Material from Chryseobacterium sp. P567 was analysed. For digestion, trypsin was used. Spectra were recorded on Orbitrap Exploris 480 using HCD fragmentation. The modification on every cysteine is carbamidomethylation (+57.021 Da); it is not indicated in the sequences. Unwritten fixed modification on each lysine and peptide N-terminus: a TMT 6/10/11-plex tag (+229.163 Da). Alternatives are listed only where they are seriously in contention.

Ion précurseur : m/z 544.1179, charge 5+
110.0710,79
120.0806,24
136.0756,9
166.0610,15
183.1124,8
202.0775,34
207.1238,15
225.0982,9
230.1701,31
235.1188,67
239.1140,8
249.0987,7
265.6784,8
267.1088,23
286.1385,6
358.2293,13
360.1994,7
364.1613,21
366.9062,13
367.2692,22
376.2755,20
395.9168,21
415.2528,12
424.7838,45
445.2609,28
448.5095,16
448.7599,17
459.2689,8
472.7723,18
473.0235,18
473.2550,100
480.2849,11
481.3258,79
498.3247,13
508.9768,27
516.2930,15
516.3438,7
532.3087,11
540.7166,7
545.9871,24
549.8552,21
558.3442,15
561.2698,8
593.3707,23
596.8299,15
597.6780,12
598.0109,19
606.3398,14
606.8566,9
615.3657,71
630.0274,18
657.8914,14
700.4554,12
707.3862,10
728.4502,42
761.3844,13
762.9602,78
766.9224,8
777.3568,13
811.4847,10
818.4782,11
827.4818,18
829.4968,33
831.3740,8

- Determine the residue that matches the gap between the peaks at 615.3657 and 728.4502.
  The peaks are 113.0845 apart, matching leucine or isoleucine (L/I) with residue mass 113.0841.

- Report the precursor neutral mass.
  2715.553 Da, found by subtracting 1.00728 from the m/z and multiplying the difference by 5.

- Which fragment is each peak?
  - 376.2755: y1
- 367.2692: y2++
- 424.7838: y3++
- 481.3258: y4++
- 549.8552: y5++
- 366.9062: y5+++
- 593.3707: y6++
- 395.9168: y6+++
- 657.8914: y7++
- 762.9602: y9++
- 508.9768: y9+++
- 827.4818: y10++
- 597.6780: y11+++
- 630.0274: y12+++
- 358.2293: b1
- 445.2609: b2
- 558.3442: b3
- 615.3657: b4
- 728.4502: b5
- 829.4968: b6
- 532.3087: b8++
- 596.8299: b9++
- 818.4782: y10-H2O++
- 811.4847: b6-H2O
- 700.4554: a5
- 540.7166: precursor-NH3^5
- 207.1238: internal PH-CO
- 225.0982: internal SH
- 235.1188: internal PH
- 239.1140: internal HE-CO
- 249.0987: internal HE-H2O
- 267.1088: internal HE
- 364.1613: internal PHE
- 110.0710: immonium H
- 230.1701: tag ion
- 598.0109: y11+++ 13C

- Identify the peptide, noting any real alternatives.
  1. QSIGLTPHEPLESHIDKK (0.99)